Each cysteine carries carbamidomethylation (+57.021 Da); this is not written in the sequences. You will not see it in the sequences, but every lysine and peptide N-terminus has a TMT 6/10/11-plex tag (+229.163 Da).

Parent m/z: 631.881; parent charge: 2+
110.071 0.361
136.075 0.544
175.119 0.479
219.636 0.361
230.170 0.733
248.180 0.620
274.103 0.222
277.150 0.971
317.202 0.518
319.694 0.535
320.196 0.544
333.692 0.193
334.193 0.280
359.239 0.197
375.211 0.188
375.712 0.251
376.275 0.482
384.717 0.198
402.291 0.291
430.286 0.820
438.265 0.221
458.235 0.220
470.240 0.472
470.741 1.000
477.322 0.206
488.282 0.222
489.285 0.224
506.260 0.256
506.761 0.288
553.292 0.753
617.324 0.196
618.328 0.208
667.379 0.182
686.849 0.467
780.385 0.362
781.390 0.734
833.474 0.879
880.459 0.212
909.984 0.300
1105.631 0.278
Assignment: SLPCVTK (prob. 0.95)
PTMs: only the fixed ones; Calculated mass: 1261.7470 Da; Share of listed intensity explained: 24%; Bond coverage: 4 of 6; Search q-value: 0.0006; Protein match: Pyruvoyl-dependent arginine decarboxylase AaxB (DQK91_08280, A0A6P1ZHC0); Species: Oceanidesulfovibrio marinus
Fragment assignments: tag ion (230.170), b1 (317.202), y1 (376.275), a2 (402.291), b2 (430.286), y2 (477.322), y5 (833.474)
Likely co-fragmented peptide: AHDITGDAVYEEALR (3+, m/z 630.33): y1 (175.119), y3 (359.239), b2 (438.265), y4 (488.282), b3 (553.292), y5 (617.324), y6 (780.385)

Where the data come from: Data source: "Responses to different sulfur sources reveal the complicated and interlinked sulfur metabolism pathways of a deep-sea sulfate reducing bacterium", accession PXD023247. The biological material was derived from Oceanidesulfovibrio marinus. Cells lysed by sonication in 8 M urea; reduced, alkylated, trypsin digested; TMT labelled, pooled; high-pH reverse-phase fractionation; nanoLC-MS/MS on Q Exactive Plus, NSI positive mode, data-dependent acquisition. Conditions of this sample: run type: fraction series; strain: CS1; material: cells. The digesting enzyme was trypsin. The measurements used Q Exactive Plus as the mass spectrometer and HCD for fragmentation.